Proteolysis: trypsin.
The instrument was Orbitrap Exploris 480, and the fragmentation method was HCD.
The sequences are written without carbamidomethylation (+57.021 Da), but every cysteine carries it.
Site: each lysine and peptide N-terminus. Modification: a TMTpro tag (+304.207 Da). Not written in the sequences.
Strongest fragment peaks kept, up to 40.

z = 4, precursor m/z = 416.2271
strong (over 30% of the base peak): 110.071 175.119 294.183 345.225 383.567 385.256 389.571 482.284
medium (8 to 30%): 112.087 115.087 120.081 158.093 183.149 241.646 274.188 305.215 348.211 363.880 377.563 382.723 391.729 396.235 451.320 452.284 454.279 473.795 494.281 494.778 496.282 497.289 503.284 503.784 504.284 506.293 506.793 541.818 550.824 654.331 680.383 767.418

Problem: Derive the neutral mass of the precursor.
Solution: Result 1660.879 Da; calc: (m/z − 1.00728) × 4.

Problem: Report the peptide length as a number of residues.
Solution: It has 12 residues.

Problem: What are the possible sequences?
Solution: RGS[Phospho]PLLGDHAVR
How sure: secure

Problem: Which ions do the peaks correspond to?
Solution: 110.071 imm. H; 112.087 imm. R-NH3; 158.093 y1-NH3; 175.119 y1; 241.646 y4 2+; 274.188 y2; 294.183 b3-H3PO4 2+; 305.215 cleaved tag; 345.225 y3; 391.729 parent-H3PO4 4+; 482.284 y4; 541.818 b8-H3PO4 2+; 654.331 y6; 767.418 y7

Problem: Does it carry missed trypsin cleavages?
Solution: 1 in total, after R1.